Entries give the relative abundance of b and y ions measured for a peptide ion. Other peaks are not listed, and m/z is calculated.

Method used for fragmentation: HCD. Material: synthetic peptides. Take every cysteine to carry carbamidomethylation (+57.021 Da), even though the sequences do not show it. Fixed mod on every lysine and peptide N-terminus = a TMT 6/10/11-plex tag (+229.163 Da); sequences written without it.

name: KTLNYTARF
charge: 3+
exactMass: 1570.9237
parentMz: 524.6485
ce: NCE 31
mz_values: [166.086, 294.218, 344.742, 393.224, 401.284, 458.305, 494.272, 539.837, 590.361, 625.879, 657.336, 771.378, 884.462, 985.510]
intensity_values: [326, 315, 416, 79, 461, 775, 157, 629, 1000, 1000, 270, 809, 213, 315]
ann: ["y1+", "b1++", "b2++", "y3+", "b3++", "b4++", "y4+", "b5++", "b6++", "b7++", "y5+", "y6+", "y7+", "y8+"]

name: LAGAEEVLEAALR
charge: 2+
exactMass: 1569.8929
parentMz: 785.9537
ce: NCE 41
mz_values: [175.119, 288.203, 343.254, 359.240, 414.291, 430.277, 450.761, 471.313, 542.350, 559.320, 671.393, 672.404, 771.472, 800.435, 899.504, 900.515, 1012.588, 1029.557, 1100.595, 1141.630, 1157.616, 1212.667, 1228.653, 1283.704]
intensity_values: [810, 100, 700, 110, 310, 650, 50, 220, 230, 80, 350, 160, 250, 1000, 650, 360, 190, 100, 80, 160, 310, 90, 490, 40]
ann: ["y1+", "y2+", "b1+", "y3+", "b2+", "y4+", "y8++", "b3+", "b4+", "y5+", "b5+", "y6+", "y7+", "b6+", "b7+", "y8+", "b8+", "y9+", "y10+", "b9+", "y11+", "b10+", "y12+", "b11+"]

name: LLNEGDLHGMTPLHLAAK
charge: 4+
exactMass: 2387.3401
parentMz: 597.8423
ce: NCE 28
mz_values: [376.276, 384.750, 447.313, 468.938, 489.819, 506.632, 518.350, 561.311, 563.982, 586.645, 589.822, 624.340, 631.434, 634.373, 648.019, 655.342, 671.698, 699.424, 702.903, 705.866, 810.935, 871.472, 879.464, 984.556]
intensity_values: [120, 200, 400, 240, 40, 240, 800, 160, 80, 1000, 120, 440, 440, 400, 240, 80, 80, 40, 120, 200, 720, 280, 80, 120]
ann: ["y1+", "y5++", "y2+", "y11+++", "y7++", "y12+++", "y3+", "b8++", "y14+++", "b14+++", "b9++", "b15+++", "y4+", "y10++", "b16+++", "b10++", "b17+++", "b4+", "y11++", "b11++", "b13++", "b6+", "b14++", "b7+"]

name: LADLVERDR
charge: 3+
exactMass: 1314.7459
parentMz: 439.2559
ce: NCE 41
mz_values: [175.119, 223.627, 288.148, 290.146, 337.683, 343.254, 394.225, 414.291, 451.738, 487.257, 513.811, 529.318, 571.324, 575.290, 642.402, 674.358, 741.471, 787.442, 870.513]
intensity_values: [430, 100, 20, 120, 30, 190, 270, 200, 20, 50, 10, 1000, 20, 20, 130, 10, 20, 10, 10]
ann: ["y1+", "y3++", "y4++", "y2+", "y5++", "b1+", "y6++", "b2+", "y7++", "y8++", "b7++", "b3+", "b8++", "y4+", "b4+", "y5+", "b5+", "y6+", "b6+"]

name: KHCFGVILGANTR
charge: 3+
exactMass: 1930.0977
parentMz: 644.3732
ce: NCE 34
mz_values: [175.119, 276.167, 294.218, 362.747, 372.722, 390.210, 442.762, 461.247, 516.297, 518.268, 544.807, 587.428, 594.342, 631.352, 650.884, 672.846, 707.426, 724.487, 735.936, 744.436, 771.455, 828.476, 843.505, 879.000, 900.526, 1047.595, 1088.608, 1187.676, 1207.625, 1344.684]
intensity_values: [850, 70, 150, 260, 70, 50, 390, 70, 270, 350, 1000, 170, 960, 380, 450, 60, 120, 40, 140, 390, 70, 70, 120, 100, 450, 360, 90, 40, 290, 250]
ann: ["y1+", "y2+", "b1++", "b2++", "y7++", "y3+", "b3++", "y4+", "b4++", "y5+", "b5++", "b1+", "b6++", "y6+", "b7++", "y12++", "b8++", "b2+", "b9++", "y7+", "b10++", "b11++", "y8+", "b12++", "y9+", "y10+", "b5+", "b6+", "y11+", "y12+"]

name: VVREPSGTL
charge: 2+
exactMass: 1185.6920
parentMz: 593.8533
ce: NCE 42
mz_values: [132.102, 233.150, 290.171, 329.239, 357.229, 380.203, 405.755, 428.307, 449.271, 474.256, 477.782, 528.306, 603.298, 713.451, 759.400, 858.468, 954.557]
intensity_values: [760, 480, 60, 1000, 560, 80, 160, 700, 160, 540, 260, 400, 60, 100, 120, 360, 60]
ann: ["y1+", "y2+", "y3+", "b1+", "b4++", "y7++", "b5++", "b2+", "b6++", "y5+", "b7++", "b8++", "y6+", "b4+", "y7+", "y8+", "b7+"]

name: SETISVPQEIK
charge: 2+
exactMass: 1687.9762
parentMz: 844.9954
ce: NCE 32
mz_values: [317.202, 376.276, 422.260, 446.245, 489.360, 547.292, 618.402, 660.377, 746.461, 747.409, 843.514, 846.477, 942.582, 1029.614, 1071.588, 1142.698, 1200.631, 1243.746, 1313.715, 1372.788]
intensity_values: [110, 460, 20, 230, 250, 290, 110, 260, 40, 530, 1000, 410, 80, 140, 20, 40, 50, 40, 30, 20]
ann: ["b1+", "y1+", "y5++", "b2+", "y2+", "b3+", "y3+", "b4+", "y4+", "b5+", "y5+", "b6+", "y6+", "y7+", "b8+", "y8+", "b9+", "y9+", "b10+", "y10+"]